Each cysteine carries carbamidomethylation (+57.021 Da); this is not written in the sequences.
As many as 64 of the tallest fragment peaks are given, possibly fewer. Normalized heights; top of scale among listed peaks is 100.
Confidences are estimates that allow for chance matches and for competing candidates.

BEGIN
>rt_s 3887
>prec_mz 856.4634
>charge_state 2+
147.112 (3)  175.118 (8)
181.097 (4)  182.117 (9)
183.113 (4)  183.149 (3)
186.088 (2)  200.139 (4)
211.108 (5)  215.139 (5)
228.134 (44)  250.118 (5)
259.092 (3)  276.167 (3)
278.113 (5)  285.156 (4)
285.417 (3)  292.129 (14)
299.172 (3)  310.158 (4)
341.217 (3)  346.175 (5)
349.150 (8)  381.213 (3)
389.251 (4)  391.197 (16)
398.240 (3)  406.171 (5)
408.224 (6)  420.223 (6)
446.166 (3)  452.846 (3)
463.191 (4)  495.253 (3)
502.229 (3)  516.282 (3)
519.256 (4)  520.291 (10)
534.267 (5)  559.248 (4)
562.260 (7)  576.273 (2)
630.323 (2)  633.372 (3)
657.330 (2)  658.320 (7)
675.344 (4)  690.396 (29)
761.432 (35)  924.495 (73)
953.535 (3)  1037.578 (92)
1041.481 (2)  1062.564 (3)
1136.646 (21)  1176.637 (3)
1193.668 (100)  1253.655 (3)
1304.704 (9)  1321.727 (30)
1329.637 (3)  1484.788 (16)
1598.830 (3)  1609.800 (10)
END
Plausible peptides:
1. INYQGVLYAGLMLTR - 99%
PTMs: none
Chemical formula: C78H126N20O21S
Calculated mass: 1710.9127 Da
Precursor mass error: -0.3 ppm
Matched intensity: 85%
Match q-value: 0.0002
Residues whose order the peaks leave open: none
Ions assigned: 175.118 is y1 | 186.088 is internal-QG | 200.139 is a2 | 211.108 is b2-NH3 | 215.139 is internal-LT | 228.134 is b2 | 250.118 is internal-NY-CO | 276.167 is y2 | 278.113 is internal-NY | 285.156 is internal-QGV | 292.129 is internal-YQ | 349.150 is internal-YQG | 389.251 is y3 | 391.197 is b3 | 398.240 is internal-QGVL | 406.171 is internal-NYQ | 463.191 is internal-NYQG | 502.229 is b4-NH3 | 519.256 is b4 | 520.291 is y4 | 559.248 is b5-NH3 | 576.273 is b5 | 633.372 is y5 | 657.330 is b6-H2O | 658.320 is b6-NH3 | 675.344 is b6 | 690.396 is y6 | 761.432 is y7 | 924.495 is y8 | 1037.578 is y9 | 1136.646 is y10 | 1176.637 is y11-NH3 | 1193.668 is y11 | 1304.704 is y12-NH3 | 1321.727 is y12 | 1484.788 is y13 | 1598.830 is y14

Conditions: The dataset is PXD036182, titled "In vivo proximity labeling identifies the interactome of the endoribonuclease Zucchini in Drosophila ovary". Source species: Drosophila melanogaster. Protease used: trypsin. Spectra were recorded on Orbitrap Eclipse using HCD fragmentation.